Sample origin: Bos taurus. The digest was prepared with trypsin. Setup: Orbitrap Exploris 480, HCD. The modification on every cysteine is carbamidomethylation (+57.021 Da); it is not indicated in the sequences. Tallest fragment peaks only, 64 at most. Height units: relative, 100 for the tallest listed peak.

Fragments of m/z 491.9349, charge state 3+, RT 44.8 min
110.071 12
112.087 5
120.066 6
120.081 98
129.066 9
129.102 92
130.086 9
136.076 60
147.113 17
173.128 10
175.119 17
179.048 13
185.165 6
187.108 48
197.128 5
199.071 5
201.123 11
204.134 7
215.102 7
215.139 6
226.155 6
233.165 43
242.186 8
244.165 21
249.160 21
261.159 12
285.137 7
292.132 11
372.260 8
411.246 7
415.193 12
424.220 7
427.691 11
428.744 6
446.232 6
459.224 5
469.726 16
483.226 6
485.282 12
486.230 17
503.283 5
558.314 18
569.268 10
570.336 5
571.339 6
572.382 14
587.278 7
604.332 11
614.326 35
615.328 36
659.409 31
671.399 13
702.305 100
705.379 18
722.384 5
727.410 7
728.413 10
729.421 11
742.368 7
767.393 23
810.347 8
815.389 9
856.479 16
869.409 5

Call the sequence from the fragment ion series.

The precursor at m/z 491.9349, charge 3+, has a neutral mass of 1472.783 Da.

Beginning at water plus a proton (19.018), read the y ions from the C-terminus:
y1 147.113: +128.095 = K
y2 244.165: +97.052 = P
y3 372.260: +128.095 = K
y5 572.382: +200.122 = a gap, perhaps L/I + S, or T + V
y6 659.409: +87.027 = S
End of the y ladder to MH+: 814.38 = a gap (residues unknown)

From the N-terminus, the b series, with one proton (1.007) as its origin:
b? 415.193: +414.186 = a gap (residues unknown)
b? 486.230: +71.037 = A
b? 587.278: +101.048 = T
b? 702.305: +115.027 = D
b? 815.389: +113.084 = L/I

From these steps alone: <414.186>ATDLS<200.122>KPK. L stands for leucine or isoleucine, which have the same mass.

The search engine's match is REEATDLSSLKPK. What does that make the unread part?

REE accounts for the 414.186 gap (calc. 414.186).
SL accounts for the 200.122 gap (calc. 200.116).
Total: 1472.783 Da calculated, 1472.783 Da from the precursor.

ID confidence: confident
Peaks accounted for:
y1+: 147.113
y2+: 244.165
y3+: 372.260
y5+: 572.382
y6+: 659.409
b3+: 415.193
b4+: 486.230
b5+: 587.278
b6+: 702.305
b7+: 815.389
y1-H2O+: 129.102
y1-NH3+: 130.086
y2-H2O+: 226.155
b5-H2O+: 569.268
b5-H2O++: 285.137
immonium R-NH3: 112.087